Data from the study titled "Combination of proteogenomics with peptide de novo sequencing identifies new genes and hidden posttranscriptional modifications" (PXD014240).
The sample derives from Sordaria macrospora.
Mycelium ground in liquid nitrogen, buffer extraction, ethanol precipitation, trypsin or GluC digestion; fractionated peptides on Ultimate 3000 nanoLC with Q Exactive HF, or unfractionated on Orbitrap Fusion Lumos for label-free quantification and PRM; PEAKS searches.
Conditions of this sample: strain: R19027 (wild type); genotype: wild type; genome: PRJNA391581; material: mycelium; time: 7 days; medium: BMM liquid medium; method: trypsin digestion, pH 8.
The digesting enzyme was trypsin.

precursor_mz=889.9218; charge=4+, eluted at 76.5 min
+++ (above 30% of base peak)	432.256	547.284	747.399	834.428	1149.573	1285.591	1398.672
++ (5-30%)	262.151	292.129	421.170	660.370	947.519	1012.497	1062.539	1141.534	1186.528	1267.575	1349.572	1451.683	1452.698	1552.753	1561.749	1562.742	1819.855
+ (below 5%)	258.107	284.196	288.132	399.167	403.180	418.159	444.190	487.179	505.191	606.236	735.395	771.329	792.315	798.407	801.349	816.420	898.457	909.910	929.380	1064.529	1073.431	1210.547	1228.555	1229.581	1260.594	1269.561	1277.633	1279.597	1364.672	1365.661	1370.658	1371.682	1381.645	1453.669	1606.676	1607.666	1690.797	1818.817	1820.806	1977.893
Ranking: {"VIAWQHYNESGIYQEWTSSQSDISSIDGLSR": "near certain, 99%"}
Calculated monoisotopic mass: 3555.6543 Da
Mass error: +1.1 ppm
Cleavages seen: 23 of 30
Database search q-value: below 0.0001
Stretches of unproven order: V1-A3, W4-H6, Q14-E15, G28-L29, S30-R31
Labelled peaks: 262.151 [y2], 432.256 [y4], 547.284 [y5], 660.370 [y6], 747.399 [y7], 834.428 [y8], 947.519 [y9], 1062.539 [y10], 1149.573 [y11], 1277.633 [y12], 1364.672 [y13], 1451.683 [y14], 1552.753 [y15], 284.196 [b3], 735.395 [b6], 898.457 [b7], 1012.497 [b8], 1141.534 [b9], 1228.555 [b10], 1285.591 [b11], 1398.672 [b12], 1561.749 [b13], 1818.817 [b15], 909.910 [b15 2+], 816.420 [y8-H2O], 1260.594 [y12-NH3], 1977.893 [y18-H2O], 1210.547 [b10-H2O], 1267.575 [b11-H2O], 1381.645 [b12-NH3], 258.107 [int(QE)], 288.132 [int(WT)], 292.129 [int(YQ)], 403.180 [int(SDIS)], 418.159 [int(SQSD)], 421.170 [int(YQE)], 444.190 [int(QEW)], 1452.698 [y14 isotope]